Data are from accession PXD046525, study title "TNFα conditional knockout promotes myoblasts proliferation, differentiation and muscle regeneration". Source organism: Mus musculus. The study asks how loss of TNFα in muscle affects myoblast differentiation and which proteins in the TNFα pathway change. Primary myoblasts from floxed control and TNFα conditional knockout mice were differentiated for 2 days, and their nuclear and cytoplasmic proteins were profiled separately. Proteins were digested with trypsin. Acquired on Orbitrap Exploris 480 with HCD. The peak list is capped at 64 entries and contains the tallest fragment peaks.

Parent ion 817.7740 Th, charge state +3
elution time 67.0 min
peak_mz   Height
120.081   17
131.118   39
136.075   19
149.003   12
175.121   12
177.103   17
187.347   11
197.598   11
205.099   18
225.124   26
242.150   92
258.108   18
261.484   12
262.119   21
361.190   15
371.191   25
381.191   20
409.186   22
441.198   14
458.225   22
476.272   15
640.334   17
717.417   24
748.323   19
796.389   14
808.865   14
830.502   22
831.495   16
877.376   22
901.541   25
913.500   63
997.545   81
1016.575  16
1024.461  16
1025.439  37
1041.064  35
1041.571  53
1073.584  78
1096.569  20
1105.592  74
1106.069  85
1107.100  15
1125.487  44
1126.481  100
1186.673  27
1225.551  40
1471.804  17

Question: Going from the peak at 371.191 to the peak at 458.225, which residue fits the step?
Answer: Observed difference: 87.034. Matching residue: serine (S). Residue mass: 87.032.

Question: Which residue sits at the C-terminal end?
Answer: K = lysine.

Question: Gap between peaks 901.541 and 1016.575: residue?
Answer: The gap comes to 115.034. The residue that fits is aspartate (D), residue mass 115.027.

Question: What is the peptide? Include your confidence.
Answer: LQESPAPEKGEVLGDALQLDTLK (secure)

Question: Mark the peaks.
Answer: 225.12 [b2-NH3] | 242.15 [b2] | 258.11 [int. QE] | 371.19 [b3] | 441.20 [b4-NH3] | 458.23 [b4] | 476.27 [y4] | 640.33 [int. PEKGEV] | 717.42 [y6] | 830.50 [y7] | 901.54 [y8] | 913.50 [y17^2] | 997.55 [y19^2] | 1016.58 [y9] | 1041.06 [y20^2] | 1041.57 [y20^2 M+1] | 1073.58 [y10] | 1096.57 [b21^2] | 1105.59 [y21^2] | 1186.67 [y11] | 1471.80 [y14]
Apparently also in the isolation window: GFGFVTFENSADADR/2 at m/z 816.87, with 175.12 [y1] | 205.10 [b2] | 262.12 [b3] | 409.19 [b4] | 748.32 [y7] | 1125.49 [y10]